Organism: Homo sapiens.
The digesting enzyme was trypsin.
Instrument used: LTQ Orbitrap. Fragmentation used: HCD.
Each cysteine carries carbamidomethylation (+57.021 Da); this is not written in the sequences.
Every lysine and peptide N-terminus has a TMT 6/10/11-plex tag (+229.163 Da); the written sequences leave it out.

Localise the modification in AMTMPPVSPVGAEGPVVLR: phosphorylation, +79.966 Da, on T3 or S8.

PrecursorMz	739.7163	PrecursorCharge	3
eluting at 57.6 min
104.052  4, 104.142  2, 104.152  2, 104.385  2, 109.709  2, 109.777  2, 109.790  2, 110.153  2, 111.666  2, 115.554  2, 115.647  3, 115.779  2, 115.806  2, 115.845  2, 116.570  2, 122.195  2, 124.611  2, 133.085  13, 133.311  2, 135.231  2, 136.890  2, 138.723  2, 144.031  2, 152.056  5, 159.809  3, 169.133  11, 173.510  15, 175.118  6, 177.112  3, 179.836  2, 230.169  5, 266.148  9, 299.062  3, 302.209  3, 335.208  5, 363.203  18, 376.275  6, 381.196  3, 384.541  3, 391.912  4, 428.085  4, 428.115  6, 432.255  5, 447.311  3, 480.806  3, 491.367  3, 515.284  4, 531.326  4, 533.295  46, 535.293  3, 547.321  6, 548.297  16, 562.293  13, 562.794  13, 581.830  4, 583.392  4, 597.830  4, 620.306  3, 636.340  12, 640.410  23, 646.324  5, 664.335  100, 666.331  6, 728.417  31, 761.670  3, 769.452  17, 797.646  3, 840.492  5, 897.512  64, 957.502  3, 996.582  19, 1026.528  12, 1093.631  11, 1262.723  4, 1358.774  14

Modified at S8: AMTMPPVS[+79.9663]PVGAEGPVVLR. The signal assigned to b3 at 533.295, b4 at 664.335 and b7 at 957.502 is compatible with S8 and not with T3.

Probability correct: 99%
Fragment annotation: 104.052 is immonium M, 175.118 is y1, 230.169 is tag ion, 515.284 is b3-H2O, 533.295 is b3, 547.321 is y11++, 581.830 is y12-H3PO4++, 583.392 is y5, 636.340 is a4, 640.410 is y6, 646.324 is b4-H2O, 664.335 is b4, 728.417 is y15-H3PO4++, 769.452 is y7, 840.492 is y8, 897.512 is y9, 957.502 is b7, 996.582 is y10, 1026.528 is b8-H3PO4, 1093.631 is y11, 1358.774 is y14-H3PO4